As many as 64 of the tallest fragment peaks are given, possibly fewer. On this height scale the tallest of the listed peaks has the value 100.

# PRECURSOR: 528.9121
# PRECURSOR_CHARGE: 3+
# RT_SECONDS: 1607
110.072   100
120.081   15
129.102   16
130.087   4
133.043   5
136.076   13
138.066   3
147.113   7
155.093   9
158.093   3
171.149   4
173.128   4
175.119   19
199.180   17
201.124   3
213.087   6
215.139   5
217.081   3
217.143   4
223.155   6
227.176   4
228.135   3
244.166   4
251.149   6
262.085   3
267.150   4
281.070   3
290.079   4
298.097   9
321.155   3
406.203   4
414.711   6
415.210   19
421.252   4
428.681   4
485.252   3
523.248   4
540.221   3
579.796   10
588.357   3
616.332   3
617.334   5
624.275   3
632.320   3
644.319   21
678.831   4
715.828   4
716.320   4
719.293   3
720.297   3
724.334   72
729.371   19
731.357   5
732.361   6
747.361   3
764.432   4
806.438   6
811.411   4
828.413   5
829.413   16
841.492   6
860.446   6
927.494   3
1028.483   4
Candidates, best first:
1) HC[Carbamidomethyl]ELC[Carbamidomethyl]RPFFYR - 0.99
Mods: carbamidomethylation on C2 and carbamidomethylation on C5; Elemental formula: C71H101N21O17S2; Calculated monoisotopic mass: 1583.7126 Da; Intensity explained: 57%; Backbone bonds with an ion: 9 of 10; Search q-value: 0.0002; Species: Homo sapiens; Residues whose order the peaks leave open: C5-R6
Assignments: [(110.072, "imm(H)"), (120.081, "imm(F)"), (133.043, "imm(C(cam))"), (136.076, "imm(Y)"), (158.093, "y1-17"), (175.119, "y1"), (262.085, "internal C[Carbamidomethyl]E-28"), (290.079, "internal C[Carbamidomethyl]E"), (298.097, "b2"), (321.155, "y2-17"), (428.681, "b6^2+"), (485.252, "y3"), (540.221, "b4"), (579.796, "y8^2+"), (624.275, "b9^2+"), (632.320, "y4"), (644.319, "y9^2+"), (724.334, "y10^2+"), (729.371, "y5"), (1028.483, "y7-17")]

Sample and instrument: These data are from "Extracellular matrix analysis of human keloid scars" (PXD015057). Sample organism: Homo sapiens. Recorded for this sample: material: dermis (de-epithelialized skin); extract: 0.5 M sodium chloride (loosely bound ECM fraction). Cleaved with trypsin. For these measurements the instrument was Q Exactive.